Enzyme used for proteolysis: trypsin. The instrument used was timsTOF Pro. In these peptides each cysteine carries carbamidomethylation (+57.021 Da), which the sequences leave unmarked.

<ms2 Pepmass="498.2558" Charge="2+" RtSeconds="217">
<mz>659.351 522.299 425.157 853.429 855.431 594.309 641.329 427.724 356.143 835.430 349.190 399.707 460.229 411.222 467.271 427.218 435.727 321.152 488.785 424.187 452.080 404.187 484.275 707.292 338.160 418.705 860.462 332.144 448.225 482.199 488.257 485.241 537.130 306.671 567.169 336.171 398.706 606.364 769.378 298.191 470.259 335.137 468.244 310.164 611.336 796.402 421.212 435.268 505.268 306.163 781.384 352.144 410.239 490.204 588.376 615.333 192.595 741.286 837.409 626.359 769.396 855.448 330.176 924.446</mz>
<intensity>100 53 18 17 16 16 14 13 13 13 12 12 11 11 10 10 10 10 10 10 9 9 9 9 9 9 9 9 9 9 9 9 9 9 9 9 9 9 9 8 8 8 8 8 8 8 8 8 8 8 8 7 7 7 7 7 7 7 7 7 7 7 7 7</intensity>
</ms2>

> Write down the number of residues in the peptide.
Its length is 9 residues.

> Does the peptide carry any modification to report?
No reportable modification.

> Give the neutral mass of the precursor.
With 1.00728 as the proton mass, (m/z − 1.00728) × 2 = 994.497 Da.

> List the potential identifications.
AAGHHSLFR (near certain, 99%)

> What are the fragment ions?
659.351 y5, 522.299 y4, 853.429 y7, 427.218 y7(2+), 418.705 y7-NH3(2+), 485.241 int. HSLF, 398.706 y6(2+), 796.402 y6, 435.268 y3, 505.268 y4-NH3, 330.176 y5(2+)

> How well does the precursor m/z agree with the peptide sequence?
The error is -12.7 ppm relative to the theoretical m/z of 498.2621.